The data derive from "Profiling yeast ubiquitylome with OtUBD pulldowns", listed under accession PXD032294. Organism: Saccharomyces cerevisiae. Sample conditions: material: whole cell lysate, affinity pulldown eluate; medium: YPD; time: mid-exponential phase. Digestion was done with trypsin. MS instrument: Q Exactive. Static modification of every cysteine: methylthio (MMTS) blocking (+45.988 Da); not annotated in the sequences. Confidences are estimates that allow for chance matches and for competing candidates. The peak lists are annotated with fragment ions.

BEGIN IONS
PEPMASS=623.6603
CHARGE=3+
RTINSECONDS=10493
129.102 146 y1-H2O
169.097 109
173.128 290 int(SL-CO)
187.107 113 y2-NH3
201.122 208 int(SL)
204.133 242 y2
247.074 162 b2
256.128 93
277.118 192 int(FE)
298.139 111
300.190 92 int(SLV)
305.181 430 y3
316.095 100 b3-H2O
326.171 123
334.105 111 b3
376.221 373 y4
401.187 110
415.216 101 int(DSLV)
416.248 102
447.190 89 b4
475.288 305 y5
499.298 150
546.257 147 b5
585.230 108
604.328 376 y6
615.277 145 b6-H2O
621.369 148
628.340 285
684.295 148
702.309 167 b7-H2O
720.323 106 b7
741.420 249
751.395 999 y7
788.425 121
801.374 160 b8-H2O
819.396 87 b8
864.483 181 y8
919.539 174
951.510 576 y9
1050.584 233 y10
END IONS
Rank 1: MDSLVSSVVSLFEVATGK
Reliability: 99%
Elemental formula: C82H137N19O28S
Precursor error: -0.6 ppm
Intensity explained: 75%
Protein: Glutamine-dependent NAD(+) synthetase (QNS1, P38795)
Measured neutral mass: 1867.959 Da